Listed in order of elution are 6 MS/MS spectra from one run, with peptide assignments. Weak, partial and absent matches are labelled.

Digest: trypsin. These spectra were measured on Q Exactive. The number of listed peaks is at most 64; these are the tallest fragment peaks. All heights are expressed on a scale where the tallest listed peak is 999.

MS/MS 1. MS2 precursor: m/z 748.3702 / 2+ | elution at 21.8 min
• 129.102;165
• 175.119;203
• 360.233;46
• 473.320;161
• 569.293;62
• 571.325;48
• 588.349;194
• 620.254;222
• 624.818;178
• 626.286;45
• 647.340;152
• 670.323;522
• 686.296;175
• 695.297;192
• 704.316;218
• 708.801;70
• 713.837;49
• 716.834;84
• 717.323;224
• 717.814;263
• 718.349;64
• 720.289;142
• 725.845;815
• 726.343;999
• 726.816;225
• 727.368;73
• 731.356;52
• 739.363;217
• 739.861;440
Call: no peptide assigned
Observed mass: 1494.726 Da

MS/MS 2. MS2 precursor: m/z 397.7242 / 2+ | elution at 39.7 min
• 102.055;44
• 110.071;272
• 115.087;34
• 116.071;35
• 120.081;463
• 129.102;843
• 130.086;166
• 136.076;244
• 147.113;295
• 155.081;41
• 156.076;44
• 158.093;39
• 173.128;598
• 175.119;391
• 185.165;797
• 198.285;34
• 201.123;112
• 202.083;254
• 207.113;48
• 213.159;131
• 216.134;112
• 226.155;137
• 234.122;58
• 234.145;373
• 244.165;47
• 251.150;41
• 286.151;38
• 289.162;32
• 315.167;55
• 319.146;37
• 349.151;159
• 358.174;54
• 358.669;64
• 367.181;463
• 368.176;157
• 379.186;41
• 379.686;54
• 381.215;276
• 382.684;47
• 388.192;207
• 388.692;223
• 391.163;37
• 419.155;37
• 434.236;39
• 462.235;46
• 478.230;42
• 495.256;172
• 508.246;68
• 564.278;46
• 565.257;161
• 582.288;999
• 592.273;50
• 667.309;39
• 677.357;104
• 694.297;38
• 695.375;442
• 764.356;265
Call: VLSNFSK
P(correct): 98%
Also possible: none
Modifications: none | Formula: C36H59N9O11 | Calculated monoisotopic mass: 793.4334 Da | Error: +0.6 ppm | Observed mass: 793.434 Da
Peak labels: 120.081 F immonium, 129.102 y1-18, 130.086 y1-17, 147.113 y1, 173.128 int LS-28, 185.165 a2, 201.123 int LS, 202.083 int SN, 213.159 b2, 216.134 y2-18, 234.145 y2, 315.167 int LSN, 349.151 int SNF, 381.215 y3, 462.235 int LSNF, 478.230 y4-17, 495.256 y4, 564.278 y5-18, 565.257 y5-17, 582.288 y5, 677.357 y6-18, 695.375 y6

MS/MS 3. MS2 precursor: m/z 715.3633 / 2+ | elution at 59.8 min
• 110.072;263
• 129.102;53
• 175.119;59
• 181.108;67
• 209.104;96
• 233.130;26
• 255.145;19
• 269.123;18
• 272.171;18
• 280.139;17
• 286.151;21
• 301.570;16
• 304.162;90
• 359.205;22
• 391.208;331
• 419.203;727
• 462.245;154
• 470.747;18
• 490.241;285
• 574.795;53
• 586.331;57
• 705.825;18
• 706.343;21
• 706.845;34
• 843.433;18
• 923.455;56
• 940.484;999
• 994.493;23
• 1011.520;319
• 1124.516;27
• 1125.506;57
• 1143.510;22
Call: none found
Observed mass: 1428.712 Da

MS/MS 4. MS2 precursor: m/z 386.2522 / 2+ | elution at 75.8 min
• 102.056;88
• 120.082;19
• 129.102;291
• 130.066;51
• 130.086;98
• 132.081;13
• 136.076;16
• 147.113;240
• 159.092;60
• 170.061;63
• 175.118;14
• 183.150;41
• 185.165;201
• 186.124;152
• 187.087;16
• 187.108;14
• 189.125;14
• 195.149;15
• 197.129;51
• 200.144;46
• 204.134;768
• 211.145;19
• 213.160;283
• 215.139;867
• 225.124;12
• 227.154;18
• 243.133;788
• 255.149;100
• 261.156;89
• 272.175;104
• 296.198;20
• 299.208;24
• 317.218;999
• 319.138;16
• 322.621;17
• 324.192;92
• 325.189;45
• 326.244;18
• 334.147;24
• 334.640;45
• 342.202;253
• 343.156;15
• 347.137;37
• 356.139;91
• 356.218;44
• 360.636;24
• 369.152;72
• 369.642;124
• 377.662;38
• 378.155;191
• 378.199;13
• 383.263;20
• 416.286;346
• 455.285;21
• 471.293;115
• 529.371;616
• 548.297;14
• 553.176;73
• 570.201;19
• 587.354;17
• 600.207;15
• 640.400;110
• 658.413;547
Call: IEIVLGK
P(correct): 85%
Also possible: LEIVLGK 10%
These differ only by I and L, which have the same mass.
Modifications: none | Formula: C36H66N8O10 | Calculated monoisotopic mass: 770.4902 Da | Error: -0.4 ppm | Observed mass: 770.490 Da
Peak labels for the first candidate: 102.056 E immonium, 129.102 y1-18, 130.086 y1-17, 147.113 y1, 185.165 int IV-28, 186.124 y2-18, 187.108 y2-17, 204.134 y2, 213.160 int IV, 215.139 a2, 225.124 b2-18, 243.133 b2, 299.208 y3-18, 317.218 y3, 324.192 int EIV-18, 326.244 int IVL, 342.202 int EIV, 356.218 b3, 383.263 int IVLG, 416.286 y4, 455.285 b4, 529.371 y5, 640.400 y6-18, 658.413 y6

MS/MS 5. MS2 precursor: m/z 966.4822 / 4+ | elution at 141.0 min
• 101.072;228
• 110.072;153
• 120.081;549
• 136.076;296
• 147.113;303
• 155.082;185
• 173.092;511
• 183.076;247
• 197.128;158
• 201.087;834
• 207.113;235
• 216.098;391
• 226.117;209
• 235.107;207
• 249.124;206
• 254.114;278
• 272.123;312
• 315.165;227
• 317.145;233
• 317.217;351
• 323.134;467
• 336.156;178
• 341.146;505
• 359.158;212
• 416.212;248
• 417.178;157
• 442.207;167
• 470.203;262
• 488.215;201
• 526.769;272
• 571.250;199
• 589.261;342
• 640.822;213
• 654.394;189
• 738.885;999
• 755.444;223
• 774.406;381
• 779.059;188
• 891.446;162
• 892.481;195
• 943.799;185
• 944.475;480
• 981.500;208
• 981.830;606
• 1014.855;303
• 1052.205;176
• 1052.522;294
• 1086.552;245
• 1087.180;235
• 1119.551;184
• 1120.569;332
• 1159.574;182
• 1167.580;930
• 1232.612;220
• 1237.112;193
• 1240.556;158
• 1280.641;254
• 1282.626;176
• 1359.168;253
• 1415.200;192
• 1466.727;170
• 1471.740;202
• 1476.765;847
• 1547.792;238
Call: EAASFTSQVIIMNHPGQIGNGYAPVLDC(cam)HTSHIAVK
P(correct): 90%
Also possible: none
Modifications: carbamidomethylation on C28 | Formula: C169H264N48O52S2 | Calculated monoisotopic mass: 3861.8931 Da | Error: +1.7 ppm | Observed mass: 3861.900 Da
Peak labels: 101.072 Q immonium, 110.072 H immonium, 120.081 F immonium, 136.076 Y immonium, 147.113 y1, 155.082 int PG, 173.092 a2, 183.076 b2-18, 197.128 int PV, 201.087 b2, 207.113 int SF-28, 216.098 int SQ, 235.107 int SF, 249.124 int FT, 254.114 b3-18, 272.123 b3, 315.165 int SQV, 317.145 int TSQ, 317.217 y3, 336.156 int SFT, 341.146 b4-18, 359.158 b4, 416.212 int TSQV, 488.215 b5-18, 526.769 y9^2+, 589.261 b6-18, 640.822 y11^2+, 654.394 y6, 738.885 y13^2+, 755.444 y7, 774.406 y14^2+, 943.799 y26^3+, 981.500 y27^3+, 981.830 y27^3+ iso1, 1052.522 y9, 1280.641 y11, 1415.200 y26^2+, 1471.740 y27^2+, 1476.765 y13, 1547.792 y14

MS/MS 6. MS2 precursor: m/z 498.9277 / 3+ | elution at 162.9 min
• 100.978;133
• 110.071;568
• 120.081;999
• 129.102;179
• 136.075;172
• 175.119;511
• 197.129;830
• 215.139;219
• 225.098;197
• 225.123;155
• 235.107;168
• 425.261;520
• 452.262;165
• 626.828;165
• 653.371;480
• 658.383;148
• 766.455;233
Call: ELDFSHLLDHLR
P(correct): 95%
Also possible: none
Modifications: none | Formula: C67H103N19O20 | Calculated monoisotopic mass: 1493.7627 Da | Error: -0.9 ppm | Observed mass: 1493.761 Da
Peak labels: 110.071 H immonium, 120.081 F immonium, 175.119 y1, 215.139 a2, 225.098 int SH, 225.123 b2-18, 235.107 int FS, 425.261 y3, 452.262 y7^2+, 626.828 y10^2+, 653.371 y5, 766.455 y6